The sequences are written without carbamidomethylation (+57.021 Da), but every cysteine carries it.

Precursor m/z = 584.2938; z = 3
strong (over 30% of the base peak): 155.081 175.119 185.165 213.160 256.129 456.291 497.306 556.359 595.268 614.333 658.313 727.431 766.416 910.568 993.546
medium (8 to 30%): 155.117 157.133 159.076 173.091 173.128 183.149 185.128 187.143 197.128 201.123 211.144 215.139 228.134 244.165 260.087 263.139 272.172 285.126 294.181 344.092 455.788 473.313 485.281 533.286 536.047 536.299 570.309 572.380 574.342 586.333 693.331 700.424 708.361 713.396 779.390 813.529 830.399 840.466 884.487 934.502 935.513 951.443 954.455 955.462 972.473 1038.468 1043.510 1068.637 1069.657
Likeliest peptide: RISQEVSGDALGDEFK
Probability correct: 0.99
Mods: none | Elemental formula: C74H119N21O28 | Calculated monoisotopic mass: 1749.8533 Da | Precursor error: +3.6 ppm | Intensity explained: 24% | Bonds covered: 8 of 15 | Neutral mass: 1749.860 Da | Order not fixed by the main ion series: R1-Q4, G8-D9, G12-E14, F15-K16
Identified fragments: 614.333: b5; 595.268: y5; 1038.468: y10; 708.361: y6; 713.396: b6; 485.281: b4; 294.181: y2; 779.390: y7; 951.443: y9; 586.333: a5; 972.473: b9; 260.087: internal-SGD; 1043.510: b10; 955.462: b9-NH3; 954.455: b9-H2O

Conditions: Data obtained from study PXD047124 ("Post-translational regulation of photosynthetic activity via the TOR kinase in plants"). The origin of the sample is Nicotiana benthamiana. Sample conditions: material: leaf. Digest: trypsin. Mass spectrometer: Q Exactive. Fragmentation method: HCD.